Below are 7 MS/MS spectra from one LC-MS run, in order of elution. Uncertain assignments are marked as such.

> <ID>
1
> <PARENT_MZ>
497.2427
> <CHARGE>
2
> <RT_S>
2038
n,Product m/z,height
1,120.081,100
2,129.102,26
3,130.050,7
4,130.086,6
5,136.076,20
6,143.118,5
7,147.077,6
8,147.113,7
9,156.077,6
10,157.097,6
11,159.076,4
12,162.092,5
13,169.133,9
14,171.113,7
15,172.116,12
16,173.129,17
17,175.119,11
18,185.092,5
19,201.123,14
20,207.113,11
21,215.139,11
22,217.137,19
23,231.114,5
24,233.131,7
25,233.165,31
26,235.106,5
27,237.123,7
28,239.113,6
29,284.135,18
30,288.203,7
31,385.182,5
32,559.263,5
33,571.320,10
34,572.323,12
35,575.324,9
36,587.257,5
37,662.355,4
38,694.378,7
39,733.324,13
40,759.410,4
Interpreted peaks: 147.077 = y1, 284.135 = y2, 385.182 = y3, 733.324 = y7, 130.050 = y1-NH3, 233.165 = a2, 120.081 = imm F
Best match: LFGGSFTHQ
Confidence: fair, 75%

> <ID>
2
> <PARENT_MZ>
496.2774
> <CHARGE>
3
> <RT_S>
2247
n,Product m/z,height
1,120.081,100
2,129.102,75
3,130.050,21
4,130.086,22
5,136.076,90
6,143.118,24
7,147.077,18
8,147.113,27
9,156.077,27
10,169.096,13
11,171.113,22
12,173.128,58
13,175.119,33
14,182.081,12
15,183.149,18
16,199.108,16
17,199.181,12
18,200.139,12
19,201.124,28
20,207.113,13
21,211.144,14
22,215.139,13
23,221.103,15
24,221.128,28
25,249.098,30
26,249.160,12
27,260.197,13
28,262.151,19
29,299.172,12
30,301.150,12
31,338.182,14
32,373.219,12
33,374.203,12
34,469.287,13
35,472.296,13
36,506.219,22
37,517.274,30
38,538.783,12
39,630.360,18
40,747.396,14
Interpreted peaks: 175.119 = y1, 262.151 = y2, 506.219 = y4, 747.396 = y6, 374.203 = y6 2+, 538.783 = y9 2+, 211.144 = b2, 183.149 = a2
Best match: LPTVITDIKDESR
Confidence: fair, 75%

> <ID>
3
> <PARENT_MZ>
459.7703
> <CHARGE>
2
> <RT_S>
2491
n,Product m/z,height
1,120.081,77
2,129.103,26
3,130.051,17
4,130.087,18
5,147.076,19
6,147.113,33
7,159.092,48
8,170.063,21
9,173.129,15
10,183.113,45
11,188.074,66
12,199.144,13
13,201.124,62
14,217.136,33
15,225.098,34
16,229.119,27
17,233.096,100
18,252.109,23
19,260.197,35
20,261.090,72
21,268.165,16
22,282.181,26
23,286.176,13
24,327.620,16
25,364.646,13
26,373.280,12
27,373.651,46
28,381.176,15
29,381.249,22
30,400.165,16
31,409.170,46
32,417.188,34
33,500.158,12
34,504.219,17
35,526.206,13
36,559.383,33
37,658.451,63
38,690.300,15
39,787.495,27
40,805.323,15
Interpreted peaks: 147.113 = y1, 260.197 = y2, 373.280 = y3, 559.383 = y5, 658.451 = y6, 787.495 = y7, 261.090 = b2, 129.103 = y1-H2O, 130.087 = y1-NH3, 233.096 = a2, 268.165 = int VVS-H2O, 286.176 = int VVS
Best match: MEVVSLLK
Confidence: firm, 99%
Modifications: none
Monoisotopic mass: 917.5256 Da
Mass error: +0.5 ppm
Species: Mus musculus
Termini: one end was not made by the enzyme

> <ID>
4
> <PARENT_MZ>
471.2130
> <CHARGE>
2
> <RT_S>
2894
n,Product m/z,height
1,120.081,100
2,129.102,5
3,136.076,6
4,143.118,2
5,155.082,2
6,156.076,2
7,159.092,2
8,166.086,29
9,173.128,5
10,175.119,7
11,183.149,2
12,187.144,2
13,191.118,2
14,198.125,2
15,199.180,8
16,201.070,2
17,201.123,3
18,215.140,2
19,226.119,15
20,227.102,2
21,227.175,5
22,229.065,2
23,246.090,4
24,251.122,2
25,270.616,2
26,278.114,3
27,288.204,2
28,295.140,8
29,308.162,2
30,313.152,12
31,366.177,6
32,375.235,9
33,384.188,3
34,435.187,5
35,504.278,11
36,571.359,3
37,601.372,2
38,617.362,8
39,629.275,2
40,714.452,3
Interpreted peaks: 166.086 = y1, 313.152 = y2, 384.188 = y3, 246.090 = b2, 629.275 = b6, 229.065 = b2-NH3, 198.125 = int PQ-CO, 226.119 = int PQ, 120.081 = imm F
Best match: MNPQSAFF
Confidence: good, 95%
Modifications: none
Monoisotopic mass: 940.4113 Da
Mass error: +0.2 ppm
Species: Mus musculus
Termini: one end was not made by the enzyme

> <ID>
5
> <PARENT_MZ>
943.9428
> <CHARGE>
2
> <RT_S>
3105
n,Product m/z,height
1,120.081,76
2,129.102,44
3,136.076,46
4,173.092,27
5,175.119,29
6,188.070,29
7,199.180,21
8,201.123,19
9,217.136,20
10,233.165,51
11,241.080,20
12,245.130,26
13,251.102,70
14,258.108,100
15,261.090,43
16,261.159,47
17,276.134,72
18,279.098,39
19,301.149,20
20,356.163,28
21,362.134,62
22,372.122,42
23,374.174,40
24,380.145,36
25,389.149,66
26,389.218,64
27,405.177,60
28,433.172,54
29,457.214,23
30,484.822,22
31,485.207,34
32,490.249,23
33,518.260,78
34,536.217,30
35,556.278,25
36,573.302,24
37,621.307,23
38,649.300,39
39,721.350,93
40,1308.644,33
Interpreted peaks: 721.350 = y6, 1308.644 = y11, 279.098 = b2, 380.145 = b3, 129.102 = y1-H2O, 261.090 = b2-H2O, 362.134 = b3-H2O, 433.172 = b4-H2O, 251.102 = a2, 301.149 = int TAQ, 120.081 = imm F, 136.076 = imm Y
Best match: DYTAQPLETFPFDQSK
Confidence: good, 85%
Modifications: none
Monoisotopic mass: 1885.8734 Da
Mass error: -1.3 ppm
Species: Mus musculus
Termini: one end was not made by the enzyme

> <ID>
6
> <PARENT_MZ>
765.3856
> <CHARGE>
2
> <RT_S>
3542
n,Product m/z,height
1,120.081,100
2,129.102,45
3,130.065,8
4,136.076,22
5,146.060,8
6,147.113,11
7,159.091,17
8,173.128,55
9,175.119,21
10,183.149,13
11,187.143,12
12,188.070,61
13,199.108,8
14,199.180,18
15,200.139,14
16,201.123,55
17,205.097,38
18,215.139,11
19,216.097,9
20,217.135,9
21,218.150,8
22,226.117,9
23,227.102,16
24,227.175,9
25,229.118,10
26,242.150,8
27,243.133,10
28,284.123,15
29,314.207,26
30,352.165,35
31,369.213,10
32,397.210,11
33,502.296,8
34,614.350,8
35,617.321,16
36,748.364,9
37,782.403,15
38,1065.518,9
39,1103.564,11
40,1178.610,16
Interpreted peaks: 205.097 = y1, 352.165 = y2, 748.364 = y6, 200.139 = b2, 782.403 = b8, 1065.518 = b11, 1178.610 = b12, 284.123 = int PEG, 397.210 = int LPEG, 120.081 = imm F, 159.091 = imm W
Best match: AKGGEEPLPEGLFW
Confidence: good, 90%
Modifications: none
Monoisotopic mass: 1528.7562 Da
Mass error: +0.3 ppm
Species: Mus musculus
Termini: one end was not made by the enzyme

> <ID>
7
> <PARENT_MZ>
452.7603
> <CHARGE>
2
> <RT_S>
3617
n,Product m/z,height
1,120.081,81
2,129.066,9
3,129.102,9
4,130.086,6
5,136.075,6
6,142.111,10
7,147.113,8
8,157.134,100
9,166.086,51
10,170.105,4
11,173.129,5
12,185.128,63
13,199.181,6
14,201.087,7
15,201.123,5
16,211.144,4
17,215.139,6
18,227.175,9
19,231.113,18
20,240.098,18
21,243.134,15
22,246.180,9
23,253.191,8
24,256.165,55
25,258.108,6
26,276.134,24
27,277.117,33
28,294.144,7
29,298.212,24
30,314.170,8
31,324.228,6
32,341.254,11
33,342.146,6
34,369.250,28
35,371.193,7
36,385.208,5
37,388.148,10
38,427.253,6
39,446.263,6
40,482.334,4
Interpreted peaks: 166.086 = y1, 294.144 = y2, 185.128 = b2, 256.165 = b3, 369.250 = b4, 482.334 = b5, 276.134 = y2-H2O, 277.117 = y2-NH3, 157.134 = a2, 341.254 = a4, 199.181 = int LL-CO, 215.139 = int LE-CO, 227.175 = int LL, 240.098 = int EQ-H2O, 243.134 = int LE, 258.108 = int EQ, 298.212 = int IAL, 371.193 = int LEQ, 427.253 = int ALLE, 120.081 = imm F
Best match: AIALLEQF
Confidence: firm, 99%
Modifications: none
Monoisotopic mass: 903.5066 Da
Mass error: -0.6 ppm
Species: Mus musculus
Termini: one end was not made by the enzyme

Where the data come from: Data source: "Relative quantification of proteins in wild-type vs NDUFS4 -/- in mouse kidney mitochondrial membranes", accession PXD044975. Sample: Mus musculus. Sample conditions: material: kidney mitochondrial membranes; genotype: Ndufs4 knockout (-/-); health: Leigh syndrome model; time: age 4-5 weeks. Digestion: trypsin. Instrument and fragmentation method: Q Exactive HF, HCD.